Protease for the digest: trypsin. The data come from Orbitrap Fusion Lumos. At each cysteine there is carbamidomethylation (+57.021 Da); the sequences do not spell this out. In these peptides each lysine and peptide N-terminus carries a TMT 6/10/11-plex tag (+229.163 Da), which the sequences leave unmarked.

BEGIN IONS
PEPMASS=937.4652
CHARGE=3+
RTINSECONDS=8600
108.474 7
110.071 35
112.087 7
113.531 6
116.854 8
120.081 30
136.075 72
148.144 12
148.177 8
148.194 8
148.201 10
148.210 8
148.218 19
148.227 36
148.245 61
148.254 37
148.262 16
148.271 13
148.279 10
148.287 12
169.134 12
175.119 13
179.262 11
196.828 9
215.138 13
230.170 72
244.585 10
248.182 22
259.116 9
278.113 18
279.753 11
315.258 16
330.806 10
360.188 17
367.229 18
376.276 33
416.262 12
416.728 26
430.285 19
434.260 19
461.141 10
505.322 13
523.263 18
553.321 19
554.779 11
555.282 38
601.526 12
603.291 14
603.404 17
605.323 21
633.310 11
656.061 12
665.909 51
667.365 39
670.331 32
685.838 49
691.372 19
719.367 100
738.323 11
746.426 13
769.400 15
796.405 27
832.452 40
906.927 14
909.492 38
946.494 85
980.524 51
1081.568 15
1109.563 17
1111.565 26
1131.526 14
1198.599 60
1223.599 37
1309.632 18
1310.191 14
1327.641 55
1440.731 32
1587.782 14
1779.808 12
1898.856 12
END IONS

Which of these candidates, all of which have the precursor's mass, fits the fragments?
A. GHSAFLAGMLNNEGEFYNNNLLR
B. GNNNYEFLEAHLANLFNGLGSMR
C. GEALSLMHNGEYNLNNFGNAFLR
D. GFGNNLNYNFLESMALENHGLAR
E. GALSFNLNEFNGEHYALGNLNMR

GFGNNLNYNFLESMALENHGLAR (D).

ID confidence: confident
Assignments:
| m/z | ion |
|---|---|
| 110.071 | H immonium |
| 112.087 | R-17 immonium |
| 120.081 | F immonium |
| 136.075 | Y immonium |
| 175.119 | y1 |
| 230.170 | tag ion |
| 278.113 | internal NY |
| 416.262 | y4 |
| 434.260 | b2 |
| 553.321 | y5 |
| 605.323 | b4 |
| 667.365 | y6 |
| 691.372 | a5 |
| 719.367 | b5 |
| 796.405 | y7 |
| 832.452 | b6 |
| 909.492 | y8 |
| 946.494 | b7 |
| 980.524 | y9 |
| 1081.568 | a8 |
| 1109.563 | b8 |
| 1111.565 | y10 |
| 1198.599 | y11 |
| 1223.599 | b9 |
| 1309.632 | y12-18 |
| 1327.641 | y12 |
| 1440.731 | y13 |
| 1587.782 | y14 |